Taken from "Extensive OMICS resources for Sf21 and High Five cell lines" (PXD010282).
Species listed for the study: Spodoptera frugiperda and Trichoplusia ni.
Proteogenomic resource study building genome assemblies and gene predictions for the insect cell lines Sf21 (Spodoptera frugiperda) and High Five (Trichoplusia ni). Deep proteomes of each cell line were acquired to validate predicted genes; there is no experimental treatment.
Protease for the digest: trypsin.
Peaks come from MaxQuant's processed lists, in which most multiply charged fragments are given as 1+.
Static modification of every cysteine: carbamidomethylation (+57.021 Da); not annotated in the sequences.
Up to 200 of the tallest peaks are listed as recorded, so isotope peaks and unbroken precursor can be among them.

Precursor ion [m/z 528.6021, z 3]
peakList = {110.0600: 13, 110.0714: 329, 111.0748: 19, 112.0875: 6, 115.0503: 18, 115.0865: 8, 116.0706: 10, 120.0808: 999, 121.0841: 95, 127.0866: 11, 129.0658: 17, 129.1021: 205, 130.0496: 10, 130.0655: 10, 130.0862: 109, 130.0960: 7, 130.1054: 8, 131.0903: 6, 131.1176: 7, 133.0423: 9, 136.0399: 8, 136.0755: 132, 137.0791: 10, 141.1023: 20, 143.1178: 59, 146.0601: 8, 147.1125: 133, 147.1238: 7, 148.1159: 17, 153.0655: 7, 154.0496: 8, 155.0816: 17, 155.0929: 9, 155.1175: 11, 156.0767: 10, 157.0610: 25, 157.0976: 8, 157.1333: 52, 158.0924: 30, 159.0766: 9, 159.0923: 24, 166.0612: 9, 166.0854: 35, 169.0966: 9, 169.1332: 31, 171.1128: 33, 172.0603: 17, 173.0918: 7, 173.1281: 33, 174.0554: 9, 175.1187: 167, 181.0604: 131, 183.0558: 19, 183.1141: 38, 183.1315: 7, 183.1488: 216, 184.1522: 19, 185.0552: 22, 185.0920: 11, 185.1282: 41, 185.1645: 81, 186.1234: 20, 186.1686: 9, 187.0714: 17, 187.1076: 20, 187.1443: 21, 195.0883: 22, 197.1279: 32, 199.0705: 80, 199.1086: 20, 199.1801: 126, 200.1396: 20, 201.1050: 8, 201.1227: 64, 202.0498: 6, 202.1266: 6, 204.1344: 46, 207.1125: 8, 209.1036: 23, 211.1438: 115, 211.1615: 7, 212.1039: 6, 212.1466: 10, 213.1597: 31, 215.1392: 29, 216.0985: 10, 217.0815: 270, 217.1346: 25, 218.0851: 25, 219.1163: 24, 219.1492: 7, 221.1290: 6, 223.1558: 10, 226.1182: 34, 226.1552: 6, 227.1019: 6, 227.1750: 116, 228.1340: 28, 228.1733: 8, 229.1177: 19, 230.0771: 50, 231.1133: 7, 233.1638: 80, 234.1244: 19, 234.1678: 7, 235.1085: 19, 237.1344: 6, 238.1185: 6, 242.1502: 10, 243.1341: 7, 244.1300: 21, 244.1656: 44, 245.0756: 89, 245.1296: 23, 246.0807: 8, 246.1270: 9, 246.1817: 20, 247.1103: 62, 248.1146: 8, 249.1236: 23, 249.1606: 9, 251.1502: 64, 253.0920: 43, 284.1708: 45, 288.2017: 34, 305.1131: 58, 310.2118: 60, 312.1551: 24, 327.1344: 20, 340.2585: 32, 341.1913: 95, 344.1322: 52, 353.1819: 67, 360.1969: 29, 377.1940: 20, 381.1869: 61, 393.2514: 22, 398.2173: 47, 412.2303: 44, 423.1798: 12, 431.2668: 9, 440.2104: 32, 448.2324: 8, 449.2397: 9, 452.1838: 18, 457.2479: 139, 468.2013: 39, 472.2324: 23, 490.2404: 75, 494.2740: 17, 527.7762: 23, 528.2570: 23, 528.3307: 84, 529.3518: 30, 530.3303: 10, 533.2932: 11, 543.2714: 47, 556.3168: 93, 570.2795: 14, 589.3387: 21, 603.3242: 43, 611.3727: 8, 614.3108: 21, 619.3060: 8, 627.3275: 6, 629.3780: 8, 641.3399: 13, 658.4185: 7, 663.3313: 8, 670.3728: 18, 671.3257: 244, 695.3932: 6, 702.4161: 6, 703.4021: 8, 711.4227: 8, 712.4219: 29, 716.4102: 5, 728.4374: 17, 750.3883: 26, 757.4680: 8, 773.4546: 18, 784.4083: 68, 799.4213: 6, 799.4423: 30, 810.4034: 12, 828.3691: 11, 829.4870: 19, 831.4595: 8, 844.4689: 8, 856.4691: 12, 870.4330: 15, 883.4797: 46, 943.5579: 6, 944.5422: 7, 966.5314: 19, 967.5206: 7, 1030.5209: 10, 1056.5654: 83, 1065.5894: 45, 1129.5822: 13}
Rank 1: DEPIVM[Oxidation]VIGAMAHGK (99%)
Theoretical neutral mass: 1582.7847 Da
Precursor mass error: -0.2 ppm
Intensity explained: 29%
Measured neutral mass: 1582.784 Da
Stretches of unproven order: D1-E2, P3-I4
Interpreted peaks: H immonium = 110.0714, H immonium 13C = 111.0748, y1-H2O = 129.1021, y1-NH3 = 130.0862, y1-NH3 13C = 131.0903, y1 = 147.1125, y1 13C = 148.1159, y2-H2O = 186.1234, y2-NH3 = 187.1076, y2 = 204.1344, a2 = 217.0815, a2 13C = 218.0851, internal IGA = 242.1502, b2 = 245.0756, b2 13C = 246.0807, internal PIV = 310.2118, y3 = 341.1913, internal IVM[Oxidation] = 360.1969, y4 = 412.2303, internal PIVM[Oxidation] = 457.2479, y5 = 543.2714, internal PIVM[Oxidation]V = 556.3168, y6 = 614.3108, y13^2 = 670.3728, y7 = 671.3257, y8 = 784.4083, y9 = 883.4797, y10 = 1030.5209, y11-CH4SO = 1065.5894, y11 = 1129.5822